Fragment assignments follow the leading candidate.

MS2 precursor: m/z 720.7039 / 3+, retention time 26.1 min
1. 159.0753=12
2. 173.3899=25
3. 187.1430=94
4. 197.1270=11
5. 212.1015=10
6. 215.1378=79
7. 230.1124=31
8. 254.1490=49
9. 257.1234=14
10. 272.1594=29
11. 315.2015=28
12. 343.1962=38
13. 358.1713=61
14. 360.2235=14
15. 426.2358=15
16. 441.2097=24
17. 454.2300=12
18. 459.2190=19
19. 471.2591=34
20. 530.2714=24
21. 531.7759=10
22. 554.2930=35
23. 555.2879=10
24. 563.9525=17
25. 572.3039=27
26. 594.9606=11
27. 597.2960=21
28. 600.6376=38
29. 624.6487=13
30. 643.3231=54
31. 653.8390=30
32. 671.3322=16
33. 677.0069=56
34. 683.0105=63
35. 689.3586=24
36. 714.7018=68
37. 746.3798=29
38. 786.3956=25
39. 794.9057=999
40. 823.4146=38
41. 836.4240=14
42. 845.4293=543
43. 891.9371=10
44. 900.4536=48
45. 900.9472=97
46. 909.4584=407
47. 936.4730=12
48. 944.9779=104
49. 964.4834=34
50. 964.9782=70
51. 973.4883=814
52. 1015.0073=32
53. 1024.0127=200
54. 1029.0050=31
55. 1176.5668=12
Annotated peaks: 531.7759 -> y9(2+) | 597.2960 -> y10(2+) | 653.8390 -> y11(2+) | 689.3586 -> y12(2+) | 746.3798 -> y13(2+) | 794.9057 -> y14(2+) | 909.4584 -> y16(2+) | 944.9779 -> y17(2+) | 973.4883 -> y18(2+) | 1024.0127 -> y19(2+) | 683.0105 -> y19(3+) | 215.1378 -> b2 | 272.1594 -> b3 | 343.1962 -> b4 | 471.2591 -> b5 | 572.3039 -> b6 | 845.4293 -> b16(2+) | 1176.5668 -> y10-17 | 786.3956 -> y14-17(2+) | 900.4536 -> y16-18(2+) | 900.9472 -> y16-17(2+) | 936.4730 -> y17-17(2+) | 964.4834 -> y18-18(2+) | 964.9782 -> y18-17(2+) | 1015.0073 -> y19-18(2+) | 197.1270 -> b2-18 | 254.1490 -> b3-18 | 454.2300 -> b5-17 | 554.2930 -> b6-18 | 836.4240 -> b9-18 | 187.1430 -> a2 | 315.2015 -> a4 | 714.7018 -> parent-18(3+) | 159.0753 -> internal TG | 212.1015 -> internal PN | 230.1124 -> internal QT | 257.1234 -> internal GAQ | 358.1713 -> internal TGAQ | 441.2097 -> internal QTPN
Candidate: ITGAQTPNAIMGYTNRPQAR
ID confidence: 99%
Share of listed intensity explained: 92%
Bonds covered: 12 of 19
Species: Ferrimicrobium acidiphilum
Neutral mass: 2159.090 Da
Order not fixed by the main ion series: G12-R16, P17-R20

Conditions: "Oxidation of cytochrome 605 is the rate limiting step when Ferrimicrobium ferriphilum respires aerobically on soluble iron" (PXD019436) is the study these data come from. The sample was obtained from Ferrimicrobium acidiphilum DSM 19497. Sample details: run type: fraction series; strain: DSM 19497; material: cells; fraction: basic reverse phase fraction 11. Digested with trypsin. Mass spectrometer Orbitrap Fusion, fragmentation HCD.